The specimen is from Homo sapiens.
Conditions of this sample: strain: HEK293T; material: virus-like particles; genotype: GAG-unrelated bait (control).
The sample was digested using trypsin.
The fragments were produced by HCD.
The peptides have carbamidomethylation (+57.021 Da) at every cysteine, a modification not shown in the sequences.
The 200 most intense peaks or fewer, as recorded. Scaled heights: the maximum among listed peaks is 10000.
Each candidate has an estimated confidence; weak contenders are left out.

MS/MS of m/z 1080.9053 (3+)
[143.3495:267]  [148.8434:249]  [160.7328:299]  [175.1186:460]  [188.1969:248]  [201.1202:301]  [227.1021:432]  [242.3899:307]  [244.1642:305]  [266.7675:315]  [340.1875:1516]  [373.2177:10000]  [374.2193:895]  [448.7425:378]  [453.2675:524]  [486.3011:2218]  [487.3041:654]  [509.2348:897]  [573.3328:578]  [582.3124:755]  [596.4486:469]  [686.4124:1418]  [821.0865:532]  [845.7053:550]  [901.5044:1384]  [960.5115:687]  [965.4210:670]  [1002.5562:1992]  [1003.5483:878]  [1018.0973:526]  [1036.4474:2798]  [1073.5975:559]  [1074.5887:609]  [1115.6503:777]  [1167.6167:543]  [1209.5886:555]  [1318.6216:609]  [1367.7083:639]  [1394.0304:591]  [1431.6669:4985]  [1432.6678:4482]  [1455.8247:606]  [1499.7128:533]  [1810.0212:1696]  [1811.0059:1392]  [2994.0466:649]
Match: PGGPEAPETEAPQGIPELIELLTSQISIPTR
ID confidence: 0.90
PTMs: none
Mass error: +0.5 ppm
Share of listed intensity explained: 75%
Bond coverage: 12 of 30
Protein match: Selenocysteine-specific elongation factor (EEFSEC, P57772)
Position in protein: 188-218
Residues whose order the peaks leave open: P1-A6, P7-E10, P12-I15, P16-L21, S24-Q25, P29-T30
Marked peaks: 175.12: y(1); 373.22: y(3); 486.30: y(4); 573.33: y(5); 686.41: y(6); 901.50: y(8); 1002.56: y(9); 1115.65: y(10); 1810.02: y(16); 509.23: b(6); 965.42: b(10); 1036.45: b(11); 1431.67: b(15); 201.12: int IS; 227.10: int PE; 340.19: int IPE; 453.27: int IPEL; 582.31: int PELIE; 374.22: y(3) isotope; 487.30: y(4) isotope; 1432.67: b(15) isotope